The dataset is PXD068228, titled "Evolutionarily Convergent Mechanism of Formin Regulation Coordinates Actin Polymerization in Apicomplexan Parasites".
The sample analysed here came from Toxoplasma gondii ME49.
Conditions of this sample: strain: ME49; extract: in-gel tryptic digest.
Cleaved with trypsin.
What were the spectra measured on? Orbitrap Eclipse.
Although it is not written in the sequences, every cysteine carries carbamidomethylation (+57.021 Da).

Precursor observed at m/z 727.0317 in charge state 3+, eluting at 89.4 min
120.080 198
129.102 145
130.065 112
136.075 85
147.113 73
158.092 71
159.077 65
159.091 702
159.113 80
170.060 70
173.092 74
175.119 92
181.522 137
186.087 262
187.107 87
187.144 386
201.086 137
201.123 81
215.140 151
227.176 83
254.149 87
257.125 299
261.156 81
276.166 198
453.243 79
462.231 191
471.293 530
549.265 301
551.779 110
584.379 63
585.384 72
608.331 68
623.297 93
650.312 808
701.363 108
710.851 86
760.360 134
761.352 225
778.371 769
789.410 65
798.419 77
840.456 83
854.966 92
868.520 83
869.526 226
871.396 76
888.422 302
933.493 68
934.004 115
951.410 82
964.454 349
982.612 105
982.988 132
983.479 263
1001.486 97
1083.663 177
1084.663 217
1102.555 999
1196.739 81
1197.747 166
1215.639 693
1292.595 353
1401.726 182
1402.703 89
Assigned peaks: 175.119 y1 | 276.166 y2 | 462.231 y4 | 549.265 y5 | 650.312 y6 | 778.371 y7 | 964.454 y8 | 982.988 y17^2 | 215.140 b2 | 840.456 b8 | 1102.555 b10 | 551.779 b10^2 | 1215.639 b11 | 608.331 b11^2 | 1401.726 b12 | 701.363 b12^2 | 158.092 y1-17 | 760.360 y7-18 | 761.352 y7-17 | 254.149 b3-18 | 187.144 a2 | 201.123 int. SL | 120.080 imm F | 159.091 imm W
Top hit: TLGDRPSLFDLWQTSGETR
Reliability: confident, 99%
PTMs: none
Molecular formula: C95H147N27O32
Precursor mass error: +1.2 ppm
Share of listed intensity explained: 57%
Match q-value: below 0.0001